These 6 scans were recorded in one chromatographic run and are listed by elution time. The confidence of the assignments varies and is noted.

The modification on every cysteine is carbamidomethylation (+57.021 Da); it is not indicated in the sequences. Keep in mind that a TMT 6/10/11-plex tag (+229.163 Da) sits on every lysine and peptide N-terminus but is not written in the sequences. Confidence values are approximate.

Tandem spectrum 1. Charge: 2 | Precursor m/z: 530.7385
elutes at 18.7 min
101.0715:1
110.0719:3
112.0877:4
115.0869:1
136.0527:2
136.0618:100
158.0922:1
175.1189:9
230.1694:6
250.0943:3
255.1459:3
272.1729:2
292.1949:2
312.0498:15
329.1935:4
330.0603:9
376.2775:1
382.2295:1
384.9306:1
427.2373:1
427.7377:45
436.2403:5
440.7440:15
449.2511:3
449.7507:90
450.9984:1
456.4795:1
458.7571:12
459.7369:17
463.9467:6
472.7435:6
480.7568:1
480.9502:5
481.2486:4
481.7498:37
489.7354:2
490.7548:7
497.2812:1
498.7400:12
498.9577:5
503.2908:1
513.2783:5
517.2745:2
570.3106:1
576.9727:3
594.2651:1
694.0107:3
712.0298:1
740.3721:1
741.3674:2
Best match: M(+15.99)S(+79.97)TSGPR
Confidence: 0.80
Also possible: M(+15.99)STS(+79.97)GPR, 0.05
The site of the modification is ambiguous.
Peak identities (first sequence):
112.0877 → imm(R-NH3)
158.0922 → y1-NH3
175.1189 → y1
230.1694 → intact tag
255.1459 → y2-NH3
272.1729 → y2
329.1935 → y3
481.7498 → prec-H3PO4++
498.7400 → prec-CH4SO++
517.2745 → y5

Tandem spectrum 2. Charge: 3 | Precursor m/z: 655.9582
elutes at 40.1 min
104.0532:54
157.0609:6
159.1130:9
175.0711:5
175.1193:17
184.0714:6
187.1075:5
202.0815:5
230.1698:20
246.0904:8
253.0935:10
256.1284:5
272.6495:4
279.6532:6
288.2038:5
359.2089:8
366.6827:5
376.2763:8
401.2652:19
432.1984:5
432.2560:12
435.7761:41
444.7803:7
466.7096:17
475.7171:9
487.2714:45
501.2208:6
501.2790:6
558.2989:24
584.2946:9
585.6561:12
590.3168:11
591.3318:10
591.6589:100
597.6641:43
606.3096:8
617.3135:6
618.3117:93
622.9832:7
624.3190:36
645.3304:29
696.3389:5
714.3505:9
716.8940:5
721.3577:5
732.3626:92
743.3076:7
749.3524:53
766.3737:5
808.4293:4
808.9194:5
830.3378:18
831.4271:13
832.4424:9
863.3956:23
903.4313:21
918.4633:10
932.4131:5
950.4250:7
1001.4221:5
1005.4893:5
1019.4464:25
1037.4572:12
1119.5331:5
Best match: EQMMNSSVSSGS(+79.97)GSLR
Confidence: 0.90
Also possible: EQMMNSSVSSGSGS(+79.97)LR, 0.05
The site of the modification is ambiguous.
Theoretical neutral mass: 1964.8536 Da; Backbone bonds with an ion: 12 of 15
Peak identities (first sequence):
104.0532 → imm(M)
157.0609 → internal SS-H2O
159.1130 → internal SV-CO
175.0711 → internal SS
175.1193 → y1
184.0714 → internal NS-H2O
187.1075 → internal SV
202.0815 → internal NS
230.1698 → intact tag
246.0904 → internal MN
279.6532 → y6-H3PO4++
288.2038 → y2
359.2089 → b1
366.6827 → y8-H3PO4++
432.2560 → y4
487.2714 → b2
501.2790 → y5-H3PO4
558.2989 → y6-H3PO4
590.3168 → a3
618.3117 → b3
645.3304 → y7-H3PO4
721.3577 → a4
732.3626 → y8-H3PO4
743.3076 → y7
749.3524 → b4
830.3378 → y8
831.4271 → y9-H3PO4
863.3956 → b5
918.4633 → y10-H3PO4
932.4131 → b6-H2O
950.4250 → b6
1005.4893 → y11-H3PO4
1019.4464 → b7-H2O
1037.4572 → b7
1119.5331 → y12-H3PO4

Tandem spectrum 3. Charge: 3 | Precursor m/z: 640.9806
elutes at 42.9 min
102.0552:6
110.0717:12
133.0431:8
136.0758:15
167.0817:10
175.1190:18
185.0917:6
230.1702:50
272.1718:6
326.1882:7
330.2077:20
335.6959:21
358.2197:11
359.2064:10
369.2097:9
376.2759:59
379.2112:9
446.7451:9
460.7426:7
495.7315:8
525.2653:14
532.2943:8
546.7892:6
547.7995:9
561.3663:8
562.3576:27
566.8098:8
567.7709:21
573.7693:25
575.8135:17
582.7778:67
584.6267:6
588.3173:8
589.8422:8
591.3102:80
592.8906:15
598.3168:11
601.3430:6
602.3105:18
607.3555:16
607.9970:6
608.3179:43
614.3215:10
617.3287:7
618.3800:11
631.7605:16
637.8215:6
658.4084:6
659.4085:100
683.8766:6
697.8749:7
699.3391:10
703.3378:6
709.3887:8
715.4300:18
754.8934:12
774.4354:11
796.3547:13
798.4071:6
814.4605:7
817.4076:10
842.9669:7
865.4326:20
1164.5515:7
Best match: RQSS(+79.97)SYEDPWK
Confidence: 0.70
Also possible: RQS(+79.97)SSYEDPWK, 0.25
The site of the modification is ambiguous.
Peak identities (first sequence):
102.0552 → imm(E)
136.0758 → imm(Y)
230.1702 → intact tag
330.2077 → y3++
335.6959 → b4-H3PO4++
376.2759 → y1
379.2112 → b5-H3PO4++
460.7426 → b6-H3PO4++
525.2653 → b7-H3PO4++
562.3576 → y2
582.7778 → b8-H3PO4++
608.3179 → prec-H3PO4+++
631.7605 → b8++
659.4085 → y3
774.4354 → y4
1164.5515 → b8-H3PO4

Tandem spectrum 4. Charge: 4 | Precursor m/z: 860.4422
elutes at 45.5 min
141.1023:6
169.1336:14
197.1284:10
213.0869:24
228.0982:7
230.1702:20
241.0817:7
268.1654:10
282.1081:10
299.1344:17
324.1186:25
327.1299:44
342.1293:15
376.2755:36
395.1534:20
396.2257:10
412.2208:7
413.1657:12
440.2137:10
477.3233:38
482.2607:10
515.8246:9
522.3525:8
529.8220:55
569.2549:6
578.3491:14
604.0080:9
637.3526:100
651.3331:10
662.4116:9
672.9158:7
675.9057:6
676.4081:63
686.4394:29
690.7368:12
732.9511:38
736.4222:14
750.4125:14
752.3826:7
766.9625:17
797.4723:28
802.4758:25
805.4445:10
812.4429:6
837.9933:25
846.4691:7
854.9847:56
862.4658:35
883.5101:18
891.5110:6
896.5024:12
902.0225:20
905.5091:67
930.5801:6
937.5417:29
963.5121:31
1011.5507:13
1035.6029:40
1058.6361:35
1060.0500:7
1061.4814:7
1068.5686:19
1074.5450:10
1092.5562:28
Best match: KTQNQPPVLEDTPDNIETGS(+79.97)VCTK
Confidence: 0.99
Theoretical neutral mass: 3437.7358 Da; Backbone bonds with an ion: 15 of 23
Peak identities:
169.1336 → internal PV-CO
197.1284 → internal PV
213.0869 → internal PD
230.1702 → intact tag
327.1299 → internal PDN
376.2755 → y1
440.2137 → internal PDNI
477.3233 → y2
482.2607 → y7-H3PO4++
529.8220 → b5++
569.2549 → internal PDNIE
578.3491 → b6++
637.3526 → y3
651.3331 → internal PPVLED
676.4081 → b8++
732.9511 → b9++
736.4222 → y4
797.4723 → b10++
805.4445 → y5-H3PO4
846.4691 → b11-NH3++
854.9847 → b11++
862.4658 → y6-H3PO4
896.5024 → b12-H2O++
905.5091 → b12++
930.5801 → b4
963.5121 → y7-H3PO4
1011.5507 → b14++
1058.6361 → b5
1060.0500 → b15-NH3++
1061.4814 → y7
1068.5686 → b15++
1092.5562 → y8-H3PO4

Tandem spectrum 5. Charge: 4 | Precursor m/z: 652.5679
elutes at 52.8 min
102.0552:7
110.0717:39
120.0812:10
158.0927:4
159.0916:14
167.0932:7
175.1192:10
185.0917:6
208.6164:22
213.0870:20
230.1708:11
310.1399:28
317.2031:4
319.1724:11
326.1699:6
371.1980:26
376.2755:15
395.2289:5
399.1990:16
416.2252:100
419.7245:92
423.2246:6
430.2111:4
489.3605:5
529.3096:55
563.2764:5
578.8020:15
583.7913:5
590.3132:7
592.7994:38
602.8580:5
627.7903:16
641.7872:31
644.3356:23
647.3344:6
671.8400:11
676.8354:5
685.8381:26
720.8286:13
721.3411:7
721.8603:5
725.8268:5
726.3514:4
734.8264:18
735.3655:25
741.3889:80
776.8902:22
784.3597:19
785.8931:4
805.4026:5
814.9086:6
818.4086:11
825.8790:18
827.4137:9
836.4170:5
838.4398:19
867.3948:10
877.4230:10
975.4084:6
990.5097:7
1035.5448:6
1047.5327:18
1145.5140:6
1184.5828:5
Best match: SFGS(+79.97)GTELGHWVTTPPDIPGSR
Confidence: 0.60
Also possible: S(+79.97)FGSGTELGHWVTTPPDIPGSR, 0.30; SFGSGT(+79.97)ELGHWVTTPPDIPGSR, 0.10
The site of the modification is ambiguous.
Peak identities (first sequence):
102.0552 → imm(E)
110.0717 → imm(H)
120.0812 → imm(F)
158.0927 → y1-NH3
159.0916 → imm(W)
175.1192 → y1
185.0917 → internal PD-CO
208.6164 → y4++
213.0870 → internal PD
230.1708 → intact tag
310.1399 → internal PPD
317.2031 → b1
319.1724 → y3
326.1699 → internal PDI
371.1980 → y7++
399.1990 → y4-NH3
416.2252 → y4
419.7245 → y8++
423.2246 → internal PPDI
529.3096 → y5
590.3132 → b4-H3PO4
592.7994 → b10-H3PO4++
641.7872 → b10++
644.3356 → y6
647.3344 → b5-H3PO4
685.8381 → b11-H3PO4++
725.8268 → b11-H2O++
734.8264 → b11++
735.3655 → b12-H3PO4++
741.3889 → y7
784.3597 → b12++
785.8931 → b13-H3PO4++
825.8790 → b13-H2O++
836.4170 → b14-H3PO4++
838.4398 → y8
877.4230 → b7-H3PO4
975.4084 → b7
990.5097 → b8-H3PO4
1047.5327 → b9-H3PO4
1145.5140 → b9
1184.5828 → b10-H3PO4

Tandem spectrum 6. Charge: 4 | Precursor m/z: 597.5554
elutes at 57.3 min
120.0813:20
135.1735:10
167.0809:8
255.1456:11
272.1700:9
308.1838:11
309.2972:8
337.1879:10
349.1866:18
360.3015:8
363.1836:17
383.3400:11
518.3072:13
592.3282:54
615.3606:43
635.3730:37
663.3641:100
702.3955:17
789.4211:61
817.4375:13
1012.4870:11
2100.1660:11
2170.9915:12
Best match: TFGGAPGFSLGS(+79.97)PLSSPVFPR
Confidence: 0.70
Also possible: TFGGAPGFS(+79.97)LGSPLSSPVFPR, 0.20
The site of the modification is ambiguous.
Peak identities (first sequence):
120.0813 → imm(F)
255.1456 → y2-NH3
272.1700 → y2
308.1838 → y5++
518.3072 → y4
592.3282 → b4
615.3606 → y5
635.3730 → a5
663.3641 → b5
702.3955 → y6
789.4211 → y7
817.4375 → b7

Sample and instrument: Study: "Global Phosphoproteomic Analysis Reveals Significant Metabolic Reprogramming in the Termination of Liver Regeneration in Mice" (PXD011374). Sample from Mus musculus. Recorded for this sample: material: liver; extract: phosphopeptides (IMAC enrichment). The enzyme used for digestion was trypsin. Recorded with HCD fragmentation (instrument: Q Exactive Plus).